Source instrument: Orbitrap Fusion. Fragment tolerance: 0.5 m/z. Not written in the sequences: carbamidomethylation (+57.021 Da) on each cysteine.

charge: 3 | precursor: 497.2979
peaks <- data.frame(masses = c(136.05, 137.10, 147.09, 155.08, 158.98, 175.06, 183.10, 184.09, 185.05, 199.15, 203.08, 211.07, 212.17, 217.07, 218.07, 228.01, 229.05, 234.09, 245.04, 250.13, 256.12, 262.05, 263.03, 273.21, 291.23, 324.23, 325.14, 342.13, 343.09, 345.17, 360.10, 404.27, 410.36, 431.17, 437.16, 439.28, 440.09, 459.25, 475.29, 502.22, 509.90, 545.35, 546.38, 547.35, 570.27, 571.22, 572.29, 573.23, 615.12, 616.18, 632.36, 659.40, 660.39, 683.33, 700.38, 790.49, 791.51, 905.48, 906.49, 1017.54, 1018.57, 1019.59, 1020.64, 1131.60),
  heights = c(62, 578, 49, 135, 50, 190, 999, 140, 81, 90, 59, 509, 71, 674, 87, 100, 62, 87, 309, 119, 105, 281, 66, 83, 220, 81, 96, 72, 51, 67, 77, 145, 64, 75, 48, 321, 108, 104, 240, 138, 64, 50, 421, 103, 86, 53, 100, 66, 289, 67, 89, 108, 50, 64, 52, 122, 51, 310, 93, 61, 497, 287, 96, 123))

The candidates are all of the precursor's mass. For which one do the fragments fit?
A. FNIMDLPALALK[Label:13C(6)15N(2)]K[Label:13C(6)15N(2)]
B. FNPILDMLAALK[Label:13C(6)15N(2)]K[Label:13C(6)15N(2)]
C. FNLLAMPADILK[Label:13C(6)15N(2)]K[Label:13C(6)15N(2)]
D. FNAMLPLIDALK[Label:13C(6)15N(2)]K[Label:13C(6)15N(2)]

B = FNPILDMLAALK[Label:13C(6)15N(2)]K[Label:13C(6)15N(2)].

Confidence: firm, 99%
Assignments: y1-H2O (137.10); y1 (155.08); a2 (234.09); b2-NH3 (245.04); b2 (262.05); y2-H2O (273.21); y2 (291.23); y3 (404.27); y4 (475.29); y9²⁺ (509.90); y5 (546.38); y5 M+1 (547.35); y11²⁺ (615.12); y6 (659.40); y6 M+1 (660.39); b6-NH3 (683.33); b6 (700.38); y7 (790.49); y7 M+1 (791.51); y8 (905.48); y8 M+1 (906.49); y9 (1018.57); y9 M+1 (1019.59); y10 (1131.60)